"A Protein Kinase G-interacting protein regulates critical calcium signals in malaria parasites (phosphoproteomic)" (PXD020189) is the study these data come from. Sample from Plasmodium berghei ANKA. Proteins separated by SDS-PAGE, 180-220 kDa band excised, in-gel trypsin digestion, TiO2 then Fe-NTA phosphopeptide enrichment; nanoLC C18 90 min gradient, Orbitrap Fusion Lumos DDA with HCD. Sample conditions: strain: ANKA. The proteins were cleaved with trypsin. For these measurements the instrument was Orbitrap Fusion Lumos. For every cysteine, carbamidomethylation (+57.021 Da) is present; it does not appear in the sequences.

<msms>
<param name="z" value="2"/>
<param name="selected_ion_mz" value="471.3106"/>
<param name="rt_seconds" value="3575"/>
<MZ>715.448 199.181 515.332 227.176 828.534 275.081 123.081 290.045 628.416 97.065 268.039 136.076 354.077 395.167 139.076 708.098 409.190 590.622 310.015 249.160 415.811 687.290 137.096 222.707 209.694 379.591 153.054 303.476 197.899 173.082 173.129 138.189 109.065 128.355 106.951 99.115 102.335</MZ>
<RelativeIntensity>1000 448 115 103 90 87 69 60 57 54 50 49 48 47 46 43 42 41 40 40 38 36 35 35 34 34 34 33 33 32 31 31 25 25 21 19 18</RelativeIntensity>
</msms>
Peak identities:
y4+ 515.332
y5+ +L 628.416
y6+ +S 715.448
y7+ +I 828.534
b2+ +II 227.176
a2+ 199.181
Rank 1: IISLVQIR
ID confidence: 0.95
PTMs: none | Theoretical neutral mass: 940.6070 Da | Error: -0.3 ppm | Intensity explained: 60% | Protein match: phosphoinositide 5-phosphatase (PBANKA_0803200, A0A509AI70) | Precursor neutral mass: 940.607 Da | Residues the ladder does not order: V5-R8